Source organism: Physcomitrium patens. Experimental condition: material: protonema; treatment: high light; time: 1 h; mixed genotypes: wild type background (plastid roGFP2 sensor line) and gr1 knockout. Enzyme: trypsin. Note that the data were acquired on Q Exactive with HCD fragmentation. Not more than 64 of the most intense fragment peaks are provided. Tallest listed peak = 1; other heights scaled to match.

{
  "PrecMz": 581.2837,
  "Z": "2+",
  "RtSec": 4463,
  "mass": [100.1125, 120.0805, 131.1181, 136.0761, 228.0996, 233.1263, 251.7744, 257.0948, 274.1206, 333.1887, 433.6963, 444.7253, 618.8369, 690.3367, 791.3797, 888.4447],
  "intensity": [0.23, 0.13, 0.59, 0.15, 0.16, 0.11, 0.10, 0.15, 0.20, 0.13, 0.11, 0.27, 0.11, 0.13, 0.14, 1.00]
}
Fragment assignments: 333.1887 y3, 690.3367 y6, 791.3797 y7, 888.4447 y8, 444.7253 y8^2+, 274.1206 b2
ID: LC[+57.0215]PTLEDGTR
Est. probability: 0.90
Modifications: carbamidomethylation on C2
Formula: C47H80N14O18S
Calculated monoisotopic mass: 1160.5496 Da
Mass error: +2.8 ppm
Backbone bonds with an ion: 4 of 9
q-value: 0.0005
Residues the ladder does not order: L1-C2, L5-D7, G8-R10